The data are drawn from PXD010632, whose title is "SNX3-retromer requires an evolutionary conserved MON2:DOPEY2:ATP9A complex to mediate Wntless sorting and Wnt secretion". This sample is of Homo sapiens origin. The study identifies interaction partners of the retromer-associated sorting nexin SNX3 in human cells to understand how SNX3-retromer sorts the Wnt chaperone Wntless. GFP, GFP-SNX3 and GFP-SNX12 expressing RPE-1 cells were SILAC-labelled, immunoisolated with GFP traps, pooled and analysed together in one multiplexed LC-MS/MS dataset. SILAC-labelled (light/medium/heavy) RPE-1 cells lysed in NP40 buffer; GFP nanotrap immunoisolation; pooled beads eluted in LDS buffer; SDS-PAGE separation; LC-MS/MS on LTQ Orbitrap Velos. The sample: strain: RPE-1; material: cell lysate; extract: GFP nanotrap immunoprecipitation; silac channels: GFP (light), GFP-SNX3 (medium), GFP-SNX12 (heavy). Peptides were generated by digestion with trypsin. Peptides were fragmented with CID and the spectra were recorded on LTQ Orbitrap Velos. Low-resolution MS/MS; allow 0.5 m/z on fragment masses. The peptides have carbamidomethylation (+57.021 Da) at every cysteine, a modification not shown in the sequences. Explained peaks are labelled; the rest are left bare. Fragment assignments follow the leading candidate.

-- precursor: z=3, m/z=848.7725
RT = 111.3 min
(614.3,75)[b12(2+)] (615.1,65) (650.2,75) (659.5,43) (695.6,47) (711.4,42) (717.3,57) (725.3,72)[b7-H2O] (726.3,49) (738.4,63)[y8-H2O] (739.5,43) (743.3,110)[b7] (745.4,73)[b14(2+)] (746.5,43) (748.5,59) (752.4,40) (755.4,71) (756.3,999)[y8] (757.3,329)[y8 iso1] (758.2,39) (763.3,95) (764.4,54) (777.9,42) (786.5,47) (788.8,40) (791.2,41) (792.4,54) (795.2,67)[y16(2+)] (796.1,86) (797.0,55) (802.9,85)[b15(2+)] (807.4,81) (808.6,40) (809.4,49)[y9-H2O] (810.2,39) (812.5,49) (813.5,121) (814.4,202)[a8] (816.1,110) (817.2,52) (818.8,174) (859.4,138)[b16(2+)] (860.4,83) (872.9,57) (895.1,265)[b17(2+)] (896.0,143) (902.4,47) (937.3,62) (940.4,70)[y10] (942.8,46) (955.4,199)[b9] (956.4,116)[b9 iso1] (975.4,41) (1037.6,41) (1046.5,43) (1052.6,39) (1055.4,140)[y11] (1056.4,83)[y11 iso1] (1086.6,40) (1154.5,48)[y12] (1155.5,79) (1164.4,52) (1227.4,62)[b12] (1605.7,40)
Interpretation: VQETGDIVISNAYVDLAPTSGTSAK[Label:13C(6)15N(2)]
Confidence in the match: high
Elemental formula: C103[13C]6H178N26[15N]2O41
Theoretical neutral mass: 2543.2846 Da
Explained intensity: 55%
Backbone bonds with an ion: 8 of 24
Protein's organism: Homo sapiens
Precursor neutral mass: 2543.296 Da